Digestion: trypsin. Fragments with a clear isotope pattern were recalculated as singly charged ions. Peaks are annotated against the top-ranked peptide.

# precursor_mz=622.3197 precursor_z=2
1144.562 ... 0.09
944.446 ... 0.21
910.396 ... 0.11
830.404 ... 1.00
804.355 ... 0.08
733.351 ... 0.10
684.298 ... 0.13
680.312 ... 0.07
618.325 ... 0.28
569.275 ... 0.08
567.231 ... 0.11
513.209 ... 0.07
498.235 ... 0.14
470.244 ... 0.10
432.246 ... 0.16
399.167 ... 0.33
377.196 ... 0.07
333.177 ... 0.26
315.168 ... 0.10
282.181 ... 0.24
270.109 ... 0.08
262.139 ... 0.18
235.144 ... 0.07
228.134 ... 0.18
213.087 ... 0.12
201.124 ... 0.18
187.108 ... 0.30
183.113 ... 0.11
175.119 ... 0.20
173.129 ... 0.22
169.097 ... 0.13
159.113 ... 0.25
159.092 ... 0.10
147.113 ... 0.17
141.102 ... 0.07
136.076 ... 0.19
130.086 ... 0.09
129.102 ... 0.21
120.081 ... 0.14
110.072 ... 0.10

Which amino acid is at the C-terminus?
The residue is lysine (K).

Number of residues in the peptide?
It contains 11 residues.

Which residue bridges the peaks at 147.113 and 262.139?
Gap 115.026: aspartate (D), residue mass 115.027.

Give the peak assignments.
147.113 → y(1) +K
262.139 → y(2) +D
333.177 → y(3) +A
432.246 → y(4) +V
618.325 → y(5) +W
733.351 → y(6) +D
830.404 → y(7) +P
944.446 → y(8) +N
1144.562 → y(10) +SL
187.108 → b(2) +VS
129.102 → y(1)-H2O
130.086 → y(1)-NH3
315.168 → y(3)-H2O
169.097 → b(2)-H2O
282.181 → b(3)-H2O
159.113 → a(2)
173.129 → int(SL-CO)
183.113 → int(SL-H2O)
201.124 → int(SL)
213.087 → int(PD)
228.134 → int(LN)
399.167 → int(PDW)
498.235 → int(PDWV)
513.209 → int(NPDW)
569.275 → int(PDWVA)
684.298 → int(PDWVAD)
159.092 → W immonium

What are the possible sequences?
VSLNPDWVADK
How sure: very high, 99%